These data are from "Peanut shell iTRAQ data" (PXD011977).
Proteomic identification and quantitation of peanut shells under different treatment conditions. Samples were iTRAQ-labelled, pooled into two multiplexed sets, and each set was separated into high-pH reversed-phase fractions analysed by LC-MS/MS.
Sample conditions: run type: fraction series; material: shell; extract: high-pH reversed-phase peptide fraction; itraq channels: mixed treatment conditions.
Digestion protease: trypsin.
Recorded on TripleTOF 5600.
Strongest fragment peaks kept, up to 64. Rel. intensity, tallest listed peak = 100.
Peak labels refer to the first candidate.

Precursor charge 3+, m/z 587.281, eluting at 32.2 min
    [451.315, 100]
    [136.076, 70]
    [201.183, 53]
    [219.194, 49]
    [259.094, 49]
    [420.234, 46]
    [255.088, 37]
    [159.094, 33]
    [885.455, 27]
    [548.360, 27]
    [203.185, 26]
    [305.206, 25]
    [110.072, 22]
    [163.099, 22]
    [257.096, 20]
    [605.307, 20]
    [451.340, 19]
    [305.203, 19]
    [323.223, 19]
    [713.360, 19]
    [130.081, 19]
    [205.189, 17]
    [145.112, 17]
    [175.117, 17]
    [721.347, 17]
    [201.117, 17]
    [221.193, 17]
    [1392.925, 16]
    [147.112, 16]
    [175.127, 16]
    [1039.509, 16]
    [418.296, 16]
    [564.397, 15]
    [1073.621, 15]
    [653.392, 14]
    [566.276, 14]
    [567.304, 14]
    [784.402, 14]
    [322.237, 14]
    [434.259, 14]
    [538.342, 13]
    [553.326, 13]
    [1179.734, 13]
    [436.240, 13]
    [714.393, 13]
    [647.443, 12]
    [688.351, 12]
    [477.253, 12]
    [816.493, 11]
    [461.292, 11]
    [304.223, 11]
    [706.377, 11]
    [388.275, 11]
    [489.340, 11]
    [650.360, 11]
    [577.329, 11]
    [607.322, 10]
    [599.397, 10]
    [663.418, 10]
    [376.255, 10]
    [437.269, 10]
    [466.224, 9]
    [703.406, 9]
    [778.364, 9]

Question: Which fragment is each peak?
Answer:
y1 +R: 175.12
y4 +YVE: 566.28
y5 +F: 713.36
y6 +A: 784.40
y7 +T: 885.46
y9 +GP: 1039.51
b1 +[+304.2054]-N[+0.9840]: 420.23
b3 +WD: 721.35
b4 +G: 778.36
imm(Y): 136.08
imm(W): 159.09

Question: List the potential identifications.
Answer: [+304.2054]-N[+0.9840]WDGPTAFYVER
Certainty: near certain
Could also be: -

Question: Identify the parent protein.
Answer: Fructose-1,6-bisphosphatase, cytosolic (Ahy_A05g021850, A0A444YX51), residues 221 to 232.

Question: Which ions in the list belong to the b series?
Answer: b1, b3 and b4.

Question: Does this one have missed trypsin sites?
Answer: None.